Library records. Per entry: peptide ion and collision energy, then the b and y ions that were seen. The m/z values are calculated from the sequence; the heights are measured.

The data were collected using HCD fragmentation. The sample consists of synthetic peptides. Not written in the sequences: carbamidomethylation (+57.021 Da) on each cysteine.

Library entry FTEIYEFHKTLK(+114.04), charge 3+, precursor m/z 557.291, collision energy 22
249.123 220 b2
261.156 40 y1
378.166 40 b3
444.259 40 y6²⁺
491.250 20 b4
508.780 10 y7²⁺
590.311 170 y8²⁺
603.382 20 y4
646.854 210 y9²⁺
705.359 20 b11²⁺
711.375 999 y10²⁺
740.441 20 y5
761.899 480 y11²⁺
887.510 20 y6

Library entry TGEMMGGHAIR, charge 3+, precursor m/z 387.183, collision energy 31
159.076 390 b2
175.119 290 y1
248.653 150 y4²⁺
277.164 80 y5²⁺
288.119 90 b3
288.203 519 y2
305.675 260 y6²⁺
359.240 240 y3
371.195 370 y7²⁺
436.715 190 y8²⁺
496.299 100 y4
501.236 10 y9²⁺
529.747 70 y10²⁺
553.320 140 y5
610.342 999 y6
741.382 549 y7
872.423 150 y8

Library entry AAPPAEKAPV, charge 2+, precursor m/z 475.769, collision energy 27
215.139 30 y2
356.205 50 y7²⁺
404.732 999 y8²⁺
711.404 50 y7
808.456 20 y8

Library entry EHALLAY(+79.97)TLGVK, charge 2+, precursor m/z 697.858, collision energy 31
147.113 460 y1
267.109 999 b2
303.203 210 y3
338.146 919 b3
416.287 80 y4
451.230 290 b4
517.334 70 y5
564.314 140 b5
633.336 290 y11²⁺
831.401 899 y7
944.485 939 y8
1057.569 599 y9
1128.606 819 y10
1149.534 60 b10

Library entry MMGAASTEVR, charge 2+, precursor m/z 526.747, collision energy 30
175.119 40 y1
263.088 150 b2
274.187 60 y2
320.110 150 b3
391.147 30 b4
403.230 20 y3
461.227 30 y9²⁺
504.278 50 y4
591.310 200 y5
662.347 270 y6
733.384 90 y7
790.405 999 y8
921.446 200 y9

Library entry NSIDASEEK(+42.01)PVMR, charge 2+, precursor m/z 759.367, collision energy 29
175.119 70 y1
202.082 340 b2
306.159 60 y2
315.166 210 b3
430.193 110 b4
502.281 500 y4
658.829 20 y11²⁺
672.386 280 y5
801.429 330 y6
930.471 320 y7
1017.503 739 y8
1088.541 430 y9
1203.567 999 y10
1316.651 170 y11

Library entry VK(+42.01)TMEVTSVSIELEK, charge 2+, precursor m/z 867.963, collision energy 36
147.113 170 y1
270.181 999 b2
276.155 80 y2
371.229 549 b3
389.239 260 y3
518.282 380 y4
718.398 340 y6
817.467 60 y7
904.499 170 y8
1005.546 420 y9
1104.615 220 y10
1233.657 160 y11
1364.698 210 y12
1465.745 140 y13

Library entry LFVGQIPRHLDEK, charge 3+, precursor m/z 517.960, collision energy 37
147.113 280 y1
261.160 400 b2
276.155 400 y2
360.228 20 b3
391.182 150 y3
447.743 120 y7²⁺
504.285 110 y8²⁺
545.308 20 b5
568.315 40 y9²⁺
596.825 390 y10²⁺
641.325 80 y5
646.359 420 y11²⁺
719.894 90 y12²⁺
797.426 40 y6
894.479 999 y7
1007.563 170 y8
1135.622 30 y9
1192.643 240 y10
1291.712 10 y11